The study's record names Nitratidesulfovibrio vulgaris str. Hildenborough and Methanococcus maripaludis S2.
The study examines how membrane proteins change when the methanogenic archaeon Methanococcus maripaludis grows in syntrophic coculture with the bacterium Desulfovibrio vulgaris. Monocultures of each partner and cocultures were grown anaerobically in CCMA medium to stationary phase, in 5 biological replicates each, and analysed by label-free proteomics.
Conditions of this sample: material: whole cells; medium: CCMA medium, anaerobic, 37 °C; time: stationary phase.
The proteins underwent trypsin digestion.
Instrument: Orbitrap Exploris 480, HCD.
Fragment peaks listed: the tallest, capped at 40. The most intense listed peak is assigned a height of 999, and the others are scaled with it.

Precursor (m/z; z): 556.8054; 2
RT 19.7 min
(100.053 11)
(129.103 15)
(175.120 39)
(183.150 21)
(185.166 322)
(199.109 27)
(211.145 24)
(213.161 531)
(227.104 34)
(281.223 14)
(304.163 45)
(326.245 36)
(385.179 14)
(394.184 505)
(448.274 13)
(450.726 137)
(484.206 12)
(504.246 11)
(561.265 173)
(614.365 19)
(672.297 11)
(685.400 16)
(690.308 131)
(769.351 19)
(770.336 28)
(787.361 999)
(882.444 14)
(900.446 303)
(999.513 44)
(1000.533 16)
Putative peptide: IVLPEGAEER 0.99
Modified residues: none | Mass error: +8.0 ppm | Matched intensity: 97% | Backbone bonds with an ion: 8 of 9 | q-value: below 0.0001 | Source protein: Phosphate acetyltransferase (pta, Q726S7) | Species: Nitratidesulfovibrio vulgaris | Neutral mass: 1111.596 Da
Assignments: 175.120 y1; 183.150 int(LP-CO); 185.166 a2; 199.109 int(PE-CO); 211.145 int(LP); 213.161 b2; 227.104 int(PE); 304.163 y2; 326.245 b3; 385.179 y7-H2O++; 394.184 y7++; 450.726 y8++; 484.206 int(PEGAE); 504.246 y4; 561.265 y5; 672.297 y6-H2O; 690.308 y6; 769.351 y7-H2O; 770.336 y7-NH3; 787.361 y7; 900.446 y8; 999.513 y9